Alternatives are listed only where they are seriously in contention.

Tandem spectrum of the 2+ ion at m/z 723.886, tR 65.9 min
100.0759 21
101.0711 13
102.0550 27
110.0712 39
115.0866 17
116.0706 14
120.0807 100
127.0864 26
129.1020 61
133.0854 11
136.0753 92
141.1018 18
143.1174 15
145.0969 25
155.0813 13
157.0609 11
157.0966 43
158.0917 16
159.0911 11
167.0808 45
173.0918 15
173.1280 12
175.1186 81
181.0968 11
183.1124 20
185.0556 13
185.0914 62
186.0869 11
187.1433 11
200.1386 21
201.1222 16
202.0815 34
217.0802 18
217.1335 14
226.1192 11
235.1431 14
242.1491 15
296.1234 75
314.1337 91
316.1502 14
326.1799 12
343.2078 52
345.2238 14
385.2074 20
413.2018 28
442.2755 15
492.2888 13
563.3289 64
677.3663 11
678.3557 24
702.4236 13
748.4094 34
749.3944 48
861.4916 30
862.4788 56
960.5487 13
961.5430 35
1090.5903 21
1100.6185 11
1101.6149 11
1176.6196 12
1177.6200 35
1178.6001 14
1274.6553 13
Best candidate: ATPSEVLAN[+0.9840]AFGLR, 99%
Mods: deamidation on N9 | Molecular formula: C64H103N17O21 | Calculated monoisotopic mass: 1445.7514 Da | Cleavages seen: 11 of 13 | Precursor neutral mass: 1445.757 Da | Order not shown by the fragments: A1-T2, G12-L13
Marked peaks: 102.0550 Imm-E, 120.0807 Imm-F, 145.0969 a(2), 155.0813 b(2)-18, 158.0917 y(1)-17, 173.0918 b(2), 175.1186 y(1), 242.1491 a(3), 296.1234 internal-PSE-18, 314.1337 internal-PSE, 316.1502 internal-SEV, 345.2238 y(3), 413.2018 internal-PSEV, 492.2888 y(4), 563.3289 y(5), 678.3557 y(6), 749.3944 y(7), 862.4788 y(8), 961.5430 y(9), 1090.5903 y(10), 1177.6200 y(11)

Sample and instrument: enzyme=trypsin. Fragmentation type: HCD.